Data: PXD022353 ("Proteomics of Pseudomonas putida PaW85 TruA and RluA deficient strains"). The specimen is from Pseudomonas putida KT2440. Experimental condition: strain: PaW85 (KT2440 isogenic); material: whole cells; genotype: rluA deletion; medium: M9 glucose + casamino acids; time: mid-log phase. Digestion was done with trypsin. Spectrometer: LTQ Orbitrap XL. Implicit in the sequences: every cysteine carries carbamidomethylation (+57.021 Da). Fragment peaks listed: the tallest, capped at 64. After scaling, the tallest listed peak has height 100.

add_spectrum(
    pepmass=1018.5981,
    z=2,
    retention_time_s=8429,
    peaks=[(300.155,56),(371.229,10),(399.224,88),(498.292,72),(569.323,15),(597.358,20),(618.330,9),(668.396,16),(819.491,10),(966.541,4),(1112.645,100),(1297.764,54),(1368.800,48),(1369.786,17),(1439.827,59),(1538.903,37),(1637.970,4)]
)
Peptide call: ADLVVVAAGKPGLVKGEWVK
ID confidence: 0.90
Other candidates: nothing close
Elemental formula: C95H158N24O25; Calculated monoisotopic mass: 2035.1830 Da; Matched intensity: 93%; Bond coverage: 7 of 19; Protein: Bifunctional protein FolD 2 (folD2, Q88KM5); Observed mass: 2035.182 Da; Residues whose order the peaks leave open: A1-L3, G9-K10, P11-K20
Interpreted peaks: 1112.645 -> y10; 1297.764 -> y12; 1368.800 -> y13; 1439.827 -> y14; 1538.903 -> y15; 1637.970 -> y16; 819.491 -> y16++; 300.155 -> b3; 399.224 -> b4; 498.292 -> b5; 597.358 -> b6; 668.396 -> b7; 371.229 -> a4